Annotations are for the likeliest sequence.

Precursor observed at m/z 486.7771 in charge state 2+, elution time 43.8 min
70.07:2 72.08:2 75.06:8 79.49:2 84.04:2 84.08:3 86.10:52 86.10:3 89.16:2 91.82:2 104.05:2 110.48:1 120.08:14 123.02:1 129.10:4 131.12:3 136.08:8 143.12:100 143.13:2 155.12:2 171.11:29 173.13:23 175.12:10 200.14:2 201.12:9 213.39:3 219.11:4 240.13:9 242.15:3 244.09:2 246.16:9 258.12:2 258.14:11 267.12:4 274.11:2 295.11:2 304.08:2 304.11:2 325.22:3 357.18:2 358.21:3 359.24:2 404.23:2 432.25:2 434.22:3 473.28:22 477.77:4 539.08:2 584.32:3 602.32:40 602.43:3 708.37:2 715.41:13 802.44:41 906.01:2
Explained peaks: 175.12 (y1), 246.16 (y2), 359.24 (y3), 473.28 (y4), 602.32 (y5), 715.41 (y6), 358.21 (y6²⁺), 802.44 (y7), 171.11 (b2), 258.14 (b3), 584.32 (y5-H2O), 240.13 (b3-H2O), 143.12 (a2), 477.77 (precursor-H2O²⁺), 173.13 (internal IS-CO), 201.12 (internal IS), 244.09 (internal EN), 357.18 (internal LEN), 84.04 (immonium E-H2O), 86.10 (immonium L/I)
Likeliest peptide: GISLENIAR
Confidence: high, 99%
Next best: -
Mods: none; Monoisotopic mass: 971.5400 Da; Precursor mass error: -0.4 ppm; Backbone bonds with an ion: 7 of 8; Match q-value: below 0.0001; Measured neutral mass: 971.540 Da; Residues whose order the peaks leave open: G1-I2

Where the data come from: Sample organism: Maribacter sp. MAR_2009_72. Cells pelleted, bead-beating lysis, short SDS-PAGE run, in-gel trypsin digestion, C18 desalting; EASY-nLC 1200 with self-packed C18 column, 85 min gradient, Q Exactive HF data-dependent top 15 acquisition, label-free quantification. Sample details: strain: MAR_2009_72 (DSM 29384); material: cells; medium: HaHa_100V with 0.3 g/L casamino acids; treatment: galactose; dose: 2 g/L; time: harvest at OD600 0.25. Digest: trypsin. Spectra from Q Exactive HF, fragmentation method HCD.